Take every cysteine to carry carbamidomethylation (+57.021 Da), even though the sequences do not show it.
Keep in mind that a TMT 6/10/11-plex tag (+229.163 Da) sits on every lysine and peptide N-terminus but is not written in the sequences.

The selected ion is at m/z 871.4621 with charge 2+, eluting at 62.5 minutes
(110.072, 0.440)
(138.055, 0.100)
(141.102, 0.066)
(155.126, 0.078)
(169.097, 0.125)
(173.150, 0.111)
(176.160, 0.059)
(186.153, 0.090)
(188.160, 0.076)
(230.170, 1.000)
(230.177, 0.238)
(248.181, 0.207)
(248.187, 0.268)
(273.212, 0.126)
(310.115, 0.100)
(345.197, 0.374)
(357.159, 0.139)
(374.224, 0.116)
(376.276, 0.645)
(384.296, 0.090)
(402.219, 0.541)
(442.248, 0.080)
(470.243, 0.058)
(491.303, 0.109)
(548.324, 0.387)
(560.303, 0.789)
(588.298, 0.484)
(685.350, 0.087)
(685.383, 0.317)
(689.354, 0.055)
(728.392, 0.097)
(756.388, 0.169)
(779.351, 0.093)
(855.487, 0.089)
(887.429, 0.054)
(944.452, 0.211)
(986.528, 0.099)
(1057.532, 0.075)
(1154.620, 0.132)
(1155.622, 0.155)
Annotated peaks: 110.072: imm(H) | 141.102: internal PA-CO | 169.097: internal PA | 230.170: cleaved tag | 310.115: internal HGD | 345.197: b1 | 357.159: internal PAMG | 374.224: a2 | 376.276: y1 | 402.219: b2 | 470.243: internal PAMGI | 491.303: y2 | 548.324: y3 | 560.303: a3 | 588.298: b3 | 685.350: b4 | 685.383: y4 | 728.392: a5 | 756.388: b5 | 855.487: y6 | 887.429: b6 | 944.452: b7 | 986.528: y7 | 1057.532: b8 | 1154.620: y9 | 1155.622: y9 M+1
Best candidate: DGWPAMGIHGDK
Conf.: near certain
Modified residues: only the fixed ones
Molecular formula: C72[13C]8H122N18[15N]2O21S
Theoretical neutral mass: 1740.9023 Da
Matched intensity: 80%
Cleavages seen: 11 of 11
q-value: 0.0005
Protein match: Probable ATP-dependent RNA helicase DDX5 (DDX5, P17844)
Position in protein: 364-375
Taxon: Homo sapiens
Order not fixed by the main ion series: none

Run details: Organism: Homo sapiens. Conditions of this sample: run type: fraction series; material: cells; fraction: 5. Digested with trypsin. Instrument: Q Exactive HF; fragmentation: HCD.